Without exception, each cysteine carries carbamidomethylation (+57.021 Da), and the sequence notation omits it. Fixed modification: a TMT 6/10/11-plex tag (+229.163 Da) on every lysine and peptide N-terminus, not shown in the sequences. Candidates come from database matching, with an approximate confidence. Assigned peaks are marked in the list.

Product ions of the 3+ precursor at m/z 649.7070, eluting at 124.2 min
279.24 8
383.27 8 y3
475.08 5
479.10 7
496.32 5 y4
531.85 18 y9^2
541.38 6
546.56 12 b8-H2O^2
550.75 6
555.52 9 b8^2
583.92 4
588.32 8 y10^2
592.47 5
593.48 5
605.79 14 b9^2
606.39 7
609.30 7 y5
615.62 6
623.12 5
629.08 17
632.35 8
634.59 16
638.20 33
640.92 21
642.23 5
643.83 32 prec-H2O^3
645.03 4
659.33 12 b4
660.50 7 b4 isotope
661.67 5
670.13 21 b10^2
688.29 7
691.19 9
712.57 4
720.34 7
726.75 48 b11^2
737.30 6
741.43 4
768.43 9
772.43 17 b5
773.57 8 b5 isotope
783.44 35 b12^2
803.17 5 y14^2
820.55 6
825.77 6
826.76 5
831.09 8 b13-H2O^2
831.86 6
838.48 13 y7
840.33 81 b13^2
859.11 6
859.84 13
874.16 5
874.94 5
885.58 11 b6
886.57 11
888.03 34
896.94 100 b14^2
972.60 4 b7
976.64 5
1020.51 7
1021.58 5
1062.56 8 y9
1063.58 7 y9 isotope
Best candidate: IMGQLISHTQLINLH
Estimated confidence: 0.99
PTMs: only the fixed ones
Elemental formula: C84[13C]4H148N23[15N]O23S
Calculated monoisotopic mass: 1946.0974 Da
Explained intensity: 60%
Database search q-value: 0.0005
Species: Paratrimastix pyriformis

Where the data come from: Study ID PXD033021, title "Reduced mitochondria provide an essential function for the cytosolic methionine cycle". The sample under study is from Paratrimastix pyriformis. The sample: material: cells; tmt channels: differential centrifugation subcellular fractions (LOPIT). The proteins were cleaved with trypsin. Tandem mass spectra were obtained on Orbitrap Fusion by means of CID fragmentation. Fragment tolerance: 0.5 m/z.